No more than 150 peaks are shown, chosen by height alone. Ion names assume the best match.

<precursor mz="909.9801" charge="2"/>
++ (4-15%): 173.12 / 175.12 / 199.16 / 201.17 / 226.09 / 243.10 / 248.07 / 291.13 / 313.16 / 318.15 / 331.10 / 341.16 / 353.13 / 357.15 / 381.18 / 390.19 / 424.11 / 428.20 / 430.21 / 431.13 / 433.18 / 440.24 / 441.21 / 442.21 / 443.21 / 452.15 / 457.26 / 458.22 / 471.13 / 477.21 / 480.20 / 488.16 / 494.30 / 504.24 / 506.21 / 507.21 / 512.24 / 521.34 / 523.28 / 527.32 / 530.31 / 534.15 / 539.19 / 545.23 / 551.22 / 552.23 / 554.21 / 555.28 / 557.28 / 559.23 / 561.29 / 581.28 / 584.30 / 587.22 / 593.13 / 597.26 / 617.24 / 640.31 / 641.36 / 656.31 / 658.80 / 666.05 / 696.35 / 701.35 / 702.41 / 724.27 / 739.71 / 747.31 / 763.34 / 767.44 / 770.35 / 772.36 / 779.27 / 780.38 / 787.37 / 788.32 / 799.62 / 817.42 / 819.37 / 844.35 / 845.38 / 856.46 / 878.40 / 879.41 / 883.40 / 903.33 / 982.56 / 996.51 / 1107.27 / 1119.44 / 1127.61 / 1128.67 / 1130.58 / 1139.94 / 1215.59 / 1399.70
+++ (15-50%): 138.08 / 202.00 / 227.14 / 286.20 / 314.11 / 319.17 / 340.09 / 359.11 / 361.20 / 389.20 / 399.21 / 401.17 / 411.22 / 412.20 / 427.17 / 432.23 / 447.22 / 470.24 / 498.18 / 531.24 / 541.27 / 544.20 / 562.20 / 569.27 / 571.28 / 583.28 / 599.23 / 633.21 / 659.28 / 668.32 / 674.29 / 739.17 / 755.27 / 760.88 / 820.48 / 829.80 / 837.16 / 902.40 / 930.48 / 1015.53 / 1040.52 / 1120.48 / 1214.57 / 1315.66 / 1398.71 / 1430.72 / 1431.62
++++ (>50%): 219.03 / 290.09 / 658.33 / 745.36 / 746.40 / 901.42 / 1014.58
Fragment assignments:
248.07,y2
319.17,y3
432.23,y4
561.29,y5
658.33,y6
745.36,y7
844.35,y8
901.42,y9
1014.58,y10
1127.61,y11
1214.57,y12
1315.66,y13
1430.72,y14
219.03,b2
290.09,b3
389.20,b4
504.24,b5
640.31,y6-H2O
883.40,y9-H2O
996.51,y10-H2O
587.22,b6-H2O
674.29,b7-H2O
787.37,b8-H2O
433.18,y4 M+1
746.40,y7 M+1
902.40,y9 M+1
1015.53,y10 M+1
1128.67,y11 M+1
1215.59,y12 M+1
1431.62,y14 M+1
Matches:
1) AM(ox)AVDTSILGVSPEIATK	confident, 99%
Mods: oxidation on M2; Monoisotopic mass: 1817.9445 Da; Precursor error: +0.6 ppm; Cleavages seen: 15 of 17; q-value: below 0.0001; Protein: Glucose-1-phosphate adenylyltransferase (Tery_4395, Q10WJ1); Position in protein: 186-203; Neutral mass: 1817.946 Da

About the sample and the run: Species: Trichodesmium erythraeum IMS101. Recorded for this sample: strain: IMS101. The digestion used trypsin. These spectra were measured on Orbitrap Fusion. The fragment scans are low resolution (about ±0.5 m/z).